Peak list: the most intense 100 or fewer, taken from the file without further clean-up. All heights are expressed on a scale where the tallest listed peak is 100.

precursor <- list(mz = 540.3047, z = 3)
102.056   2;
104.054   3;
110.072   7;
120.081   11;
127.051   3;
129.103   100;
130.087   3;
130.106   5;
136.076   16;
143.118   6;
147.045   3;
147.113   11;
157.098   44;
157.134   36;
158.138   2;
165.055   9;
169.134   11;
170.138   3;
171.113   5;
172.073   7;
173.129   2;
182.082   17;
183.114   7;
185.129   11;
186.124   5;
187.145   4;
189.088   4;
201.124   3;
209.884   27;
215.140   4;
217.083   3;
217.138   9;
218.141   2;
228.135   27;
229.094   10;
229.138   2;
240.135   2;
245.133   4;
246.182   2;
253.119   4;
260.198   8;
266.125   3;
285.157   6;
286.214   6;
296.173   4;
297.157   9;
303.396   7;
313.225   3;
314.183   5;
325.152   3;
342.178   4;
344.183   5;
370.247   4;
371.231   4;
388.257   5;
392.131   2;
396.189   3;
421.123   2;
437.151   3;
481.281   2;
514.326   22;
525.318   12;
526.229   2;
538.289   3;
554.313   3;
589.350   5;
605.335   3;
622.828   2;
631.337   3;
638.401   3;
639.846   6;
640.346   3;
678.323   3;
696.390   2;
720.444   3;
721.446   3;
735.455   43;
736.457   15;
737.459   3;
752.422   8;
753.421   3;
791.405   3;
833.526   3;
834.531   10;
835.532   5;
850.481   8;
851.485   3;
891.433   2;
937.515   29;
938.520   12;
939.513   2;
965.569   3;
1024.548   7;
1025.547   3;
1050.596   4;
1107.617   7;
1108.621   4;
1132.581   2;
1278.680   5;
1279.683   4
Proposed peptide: GVAIGNGLSDPLHQLK
Match probability: 0.99
PTMs: none; Molecular formula: C71H119N21O22; Error: +5.2 ppm; Intensity explained: 63%; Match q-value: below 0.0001; Species: Drosophila melanogaster; Measured neutral mass: 1617.892 Da
Peak assignments:
Imm-H 110.072
a2 129.103
y1-NH3 130.087
a2 M+1 130.106
int(VA-CO) 143.118
y1 147.113
b2 157.098
int(AI-CO) 157.134
int(AI-CO) M+1 158.138
int(VA) 171.113
int(GN) 172.073
int(LS-CO) 173.129
int(LS-H2O) 183.114
int(AI) 185.129
int(LS) 201.124
b3 228.135
int(GNG) 229.094
b3 M+1 229.138
y2 260.198
int(HQ) 266.125
int(IGN) 285.157
int(IGNG) 342.178
y3-H2O 370.247
y3-NH3 371.231
y3 388.257
y4 525.318
y10 2+ 554.313
int(PLHQL) 589.350
y12-NH3 2+ 631.337
y5 638.401
y12 2+ 639.846
y12 2+ M+1 640.346
y13 2+ 696.390
y6 735.455
y6 M+1 736.457
y6 M+2 737.459
y7 850.481
y7 M+1 851.485
y8 937.515
y8 M+1 938.520
y9 1050.596
y10 1107.617
y10 M+1 1108.621
y12 1278.680
y12 M+1 1279.683

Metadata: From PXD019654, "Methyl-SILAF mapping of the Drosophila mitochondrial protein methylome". Derived from Drosophila melanogaster. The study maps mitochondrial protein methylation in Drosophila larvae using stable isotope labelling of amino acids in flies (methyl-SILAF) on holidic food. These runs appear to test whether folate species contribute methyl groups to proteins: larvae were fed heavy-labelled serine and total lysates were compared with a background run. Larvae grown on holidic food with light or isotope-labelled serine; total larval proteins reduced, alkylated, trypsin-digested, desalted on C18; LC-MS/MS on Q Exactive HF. The peptides result from digestion with trypsin. Tandem mass spectra were obtained by HCD.